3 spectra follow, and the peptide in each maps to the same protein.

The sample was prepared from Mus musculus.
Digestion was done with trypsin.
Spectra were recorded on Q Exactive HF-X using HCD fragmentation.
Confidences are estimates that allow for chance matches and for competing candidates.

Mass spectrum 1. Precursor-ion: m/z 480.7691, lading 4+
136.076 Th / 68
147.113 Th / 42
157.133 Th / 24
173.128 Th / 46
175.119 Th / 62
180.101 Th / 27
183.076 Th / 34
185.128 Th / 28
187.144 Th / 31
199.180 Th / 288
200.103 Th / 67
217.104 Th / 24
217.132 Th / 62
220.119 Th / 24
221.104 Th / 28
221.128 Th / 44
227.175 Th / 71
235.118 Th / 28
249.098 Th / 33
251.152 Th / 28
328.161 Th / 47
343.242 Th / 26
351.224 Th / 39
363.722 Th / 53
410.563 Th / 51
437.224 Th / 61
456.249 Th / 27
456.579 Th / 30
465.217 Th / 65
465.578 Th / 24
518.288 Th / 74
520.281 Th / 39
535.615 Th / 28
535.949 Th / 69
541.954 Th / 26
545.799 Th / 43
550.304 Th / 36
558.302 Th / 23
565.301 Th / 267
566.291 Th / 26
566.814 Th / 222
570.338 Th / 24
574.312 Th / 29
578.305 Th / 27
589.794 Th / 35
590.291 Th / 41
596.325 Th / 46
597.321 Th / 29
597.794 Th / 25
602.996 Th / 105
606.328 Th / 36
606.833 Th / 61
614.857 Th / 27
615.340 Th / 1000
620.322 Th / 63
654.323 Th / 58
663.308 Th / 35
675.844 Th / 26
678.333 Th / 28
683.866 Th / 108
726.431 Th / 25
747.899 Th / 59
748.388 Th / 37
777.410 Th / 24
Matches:
1) LLAQQHPPPPDRQIPGR (very high, 99%)
Explained peaks: y11^2+ at 615.340 | a2 at 199.180 | y15^3+ at 565.301 | y10^2+ at 566.814 | y12^2+ at 683.866 | y16^3+ at 602.996 | y9^2+ at 518.288 | b2 at 227.175 | internal AQ at 200.103 | internal AQQH at 465.217 | y1 at 175.119 | y11-NH3^2+ at 606.833 | y13^2+ at 747.899 | y6^2+ at 363.722 | y11^3+ at 410.563 | internal AQQ at 328.161 | y12^3+ isotope at 456.579 | internal HP at 235.118 | internal LA at 185.128 | y12^3+ at 456.249 | y6 at 726.431 | y5 at 570.338 | internal LA-CO at 157.133 | y10-NH3^2+ at 558.302

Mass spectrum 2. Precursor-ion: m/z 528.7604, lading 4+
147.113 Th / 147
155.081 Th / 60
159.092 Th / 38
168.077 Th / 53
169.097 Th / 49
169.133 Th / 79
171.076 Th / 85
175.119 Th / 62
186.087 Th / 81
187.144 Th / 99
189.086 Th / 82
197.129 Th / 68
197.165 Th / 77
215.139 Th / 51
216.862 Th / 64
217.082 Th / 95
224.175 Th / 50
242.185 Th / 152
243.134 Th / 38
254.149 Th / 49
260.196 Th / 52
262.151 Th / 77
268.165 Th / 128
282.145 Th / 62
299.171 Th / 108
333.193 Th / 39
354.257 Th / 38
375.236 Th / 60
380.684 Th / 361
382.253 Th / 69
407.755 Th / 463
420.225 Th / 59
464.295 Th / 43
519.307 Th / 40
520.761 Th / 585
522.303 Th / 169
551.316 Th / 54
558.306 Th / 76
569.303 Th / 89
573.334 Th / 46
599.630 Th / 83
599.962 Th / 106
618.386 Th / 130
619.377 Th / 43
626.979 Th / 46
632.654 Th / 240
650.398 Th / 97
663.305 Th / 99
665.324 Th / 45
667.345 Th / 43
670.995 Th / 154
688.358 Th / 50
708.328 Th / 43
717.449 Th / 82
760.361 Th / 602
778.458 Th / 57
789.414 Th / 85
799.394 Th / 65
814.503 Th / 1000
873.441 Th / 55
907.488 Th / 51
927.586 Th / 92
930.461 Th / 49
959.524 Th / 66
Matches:
1) TDVARDSTETEEQKFLSR (very high, 99%)
Explained peaks: y16^3+ at 632.654 | y4 at 522.303 | y17^3+ at 670.995 | y15^3+ isotope at 599.962 | y5 at 650.398 | b2 at 217.082 | y9^2+ at 569.303 | y15^3+ at 599.630 | a2 at 189.086 | y2 at 262.151 | y1 at 175.119 | y3 at 375.236 | y6 at 778.458
Another precursor seems to contribute: KLPVVSSVVK (2+), giving y1 at 147.113 | b2 at 242.185 | y6 at 618.386 | y7 at 717.449 | y8 at 814.503 | y9 at 927.586

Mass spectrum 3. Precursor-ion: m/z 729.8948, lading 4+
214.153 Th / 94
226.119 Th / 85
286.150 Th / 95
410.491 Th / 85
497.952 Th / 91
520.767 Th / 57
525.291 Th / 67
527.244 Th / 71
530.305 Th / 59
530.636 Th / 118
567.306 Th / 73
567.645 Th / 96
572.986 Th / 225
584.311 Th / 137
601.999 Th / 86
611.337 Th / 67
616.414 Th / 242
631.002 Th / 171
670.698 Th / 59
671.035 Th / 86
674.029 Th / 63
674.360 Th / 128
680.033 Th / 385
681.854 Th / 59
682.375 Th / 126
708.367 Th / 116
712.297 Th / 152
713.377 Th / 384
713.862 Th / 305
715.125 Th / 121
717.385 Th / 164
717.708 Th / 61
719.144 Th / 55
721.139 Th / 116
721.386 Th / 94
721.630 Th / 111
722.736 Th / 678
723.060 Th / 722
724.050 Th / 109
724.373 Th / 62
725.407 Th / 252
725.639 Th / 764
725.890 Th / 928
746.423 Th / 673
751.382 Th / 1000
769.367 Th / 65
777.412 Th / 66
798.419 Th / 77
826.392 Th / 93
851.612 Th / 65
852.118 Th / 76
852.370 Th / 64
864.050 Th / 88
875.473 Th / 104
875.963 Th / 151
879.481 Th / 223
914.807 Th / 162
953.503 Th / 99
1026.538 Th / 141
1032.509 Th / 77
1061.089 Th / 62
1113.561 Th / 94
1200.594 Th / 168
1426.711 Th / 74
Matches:
1) REERPENKKPVKPQSSFKPENHVR (very high, 99%)
Explained peaks: y6 at 751.382 | prec-NH3^4+ isotope at 725.890 | prec-NH3^4+ at 725.639 | b18^3+ at 722.736 | b12^2+ at 746.423 | b17^3+ at 680.033 | y12^2+ at 713.377 | b14^3+ at 572.986 | y7 at 879.481 | b16^3+ at 631.002 | y10 at 1200.594 | b23^3+ at 914.807 | y8 at 1026.538 | b9^2+ at 584.311 | b11^2+ at 682.375 | y15^2+ at 875.473 | b2 at 286.150 | y9 at 1113.561 | b12^3+ at 497.952 | b15^3+ at 601.999 | internal PQ at 226.119 | y4 at 525.291 | y13^2+ at 777.412 | b13^3+ at 530.305

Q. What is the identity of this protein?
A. Protein PRRC2C (Prrc2c, Q3TLH4).